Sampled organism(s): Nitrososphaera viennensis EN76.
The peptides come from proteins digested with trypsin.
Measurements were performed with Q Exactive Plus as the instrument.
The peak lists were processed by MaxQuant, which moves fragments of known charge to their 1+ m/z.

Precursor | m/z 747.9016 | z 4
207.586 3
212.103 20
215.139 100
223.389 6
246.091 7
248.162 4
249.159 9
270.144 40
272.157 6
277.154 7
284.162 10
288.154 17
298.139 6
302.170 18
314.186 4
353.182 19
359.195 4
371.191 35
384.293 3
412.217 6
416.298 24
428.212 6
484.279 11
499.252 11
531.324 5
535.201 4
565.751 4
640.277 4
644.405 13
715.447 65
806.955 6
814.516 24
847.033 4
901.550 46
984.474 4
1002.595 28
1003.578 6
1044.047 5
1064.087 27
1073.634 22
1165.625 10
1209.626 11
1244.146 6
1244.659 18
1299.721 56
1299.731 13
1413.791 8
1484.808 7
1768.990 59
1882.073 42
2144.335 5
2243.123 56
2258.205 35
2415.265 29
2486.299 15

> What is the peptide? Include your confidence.
TLSSIASAMNMIGVKANPEATSVALDRLK
Certainty: very strong

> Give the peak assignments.
b2: 215.14
y6: 715.45
y17: 1768.99
y8: 901.55
y18: 1882.07
int(LSS-H2O): 270.14
y21: 2258.21
b4-H2O: 371.19
y9: 1002.60
y20(2+): 1064.09
y7: 814.52
y3: 416.30
y10: 1073.63
int(NP): 212.10
b3: 302.17
int(LSS): 288.15
y5: 644.41
y12: 1299.73
b5-H2O: 484.28
b3-H2O: 284.16
y14: 1484.81
int(MN): 246.09
y15(2+): 806.96
y24(2+): 1244.15
int(PEA): 298.14
y4: 531.32
int(SSIA): 359.20

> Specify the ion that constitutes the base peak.
The peak at m/z 215.139 is the ion b2, which here means the first 2 residues (TL), charge 1+.

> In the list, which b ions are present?
b2 and b3.

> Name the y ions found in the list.
y3, y4, y5, y6, y7, y8, y9, y10, y12, y14, y15, y17, y18, y20, y21 and y24.

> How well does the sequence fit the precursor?
The theoretical m/z is 747.9019, which gives an error of -0.4 ppm.